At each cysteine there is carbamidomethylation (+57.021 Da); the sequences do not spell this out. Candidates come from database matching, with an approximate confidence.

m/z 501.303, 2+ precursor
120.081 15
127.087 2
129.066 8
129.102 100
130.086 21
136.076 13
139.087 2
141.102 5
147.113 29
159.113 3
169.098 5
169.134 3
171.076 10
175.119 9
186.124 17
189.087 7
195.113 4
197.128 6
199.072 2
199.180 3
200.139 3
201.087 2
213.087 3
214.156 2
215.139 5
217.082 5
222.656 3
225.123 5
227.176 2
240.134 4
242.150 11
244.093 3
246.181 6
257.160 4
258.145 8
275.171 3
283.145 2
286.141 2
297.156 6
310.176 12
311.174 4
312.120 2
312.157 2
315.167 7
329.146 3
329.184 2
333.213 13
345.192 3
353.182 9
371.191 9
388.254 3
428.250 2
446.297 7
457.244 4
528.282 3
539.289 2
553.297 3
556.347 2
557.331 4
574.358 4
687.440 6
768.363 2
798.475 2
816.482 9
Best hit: GKEIQISVK - 99%
Calculated mass: 1000.5917 Da
Backbone bonds with an ion: 7 of 8
Protein match: Outer membrane hemin-binding protein A (TDE_2056, Q73L10)
Protein's organism: Treponema denticola
Neutral mass: 1000.591 Da
Termini: one end was not made by the enzyme
Order taken from the database: G1-K2
Peak labels:
120.081 15 ?
127.087 2 ?
129.066 8 ?
129.102 100 y1-H2O
130.086 21 y1-NH3
136.076 13 ?
139.087 2 ?
141.102 5 ?
147.113 29 y1
159.113 3 ?
169.098 5 b2-NH3
169.134 3 ?
171.076 10 ?
175.119 9 ?
186.124 17 b2
189.087 7 ?
195.113 4 ?
197.128 6 ?
199.072 2 ?
199.180 3 ?
200.139 3 ?
201.087 2 ?
213.087 3 ?
214.156 2 ?
215.139 5 y4-NH3^2+
217.082 5 ?
222.656 3 ?
225.123 5 ?
227.176 2 ?
240.134 4 ?
242.150 11 ?
244.093 3 ?
246.181 6 y2
257.160 4 ?
258.145 8 ?
275.171 3 ?
283.145 2 ?
286.141 2 ?
297.156 6 b3-H2O
310.176 12 ?
311.174 4 ?
312.120 2 ?
312.157 2 ?
315.167 7 b3
329.146 3 ?
329.184 2 QIS internal
333.213 13 y3
345.192 3 ?
353.182 9 EIQ-H2O internal
371.191 9 EIQ internal
388.254 3 ?
428.250 2 b4
446.297 7 y4
457.244 4 ?
528.282 3 ?
539.289 2 ?
553.297 3 ?
556.347 2 y5-H2O
557.331 4 y5-NH3
574.358 4 y5
687.440 6 y6
768.363 2 ?
798.475 2 y7-H2O
816.482 9 y7

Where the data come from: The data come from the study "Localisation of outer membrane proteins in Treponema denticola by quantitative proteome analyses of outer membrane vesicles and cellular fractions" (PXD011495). Sample: Treponema denticola ATCC 35405. Sample conditions: strain: ATCC 35405. The peptides come from proteins digested with trypsin. MS used: Q Exactive.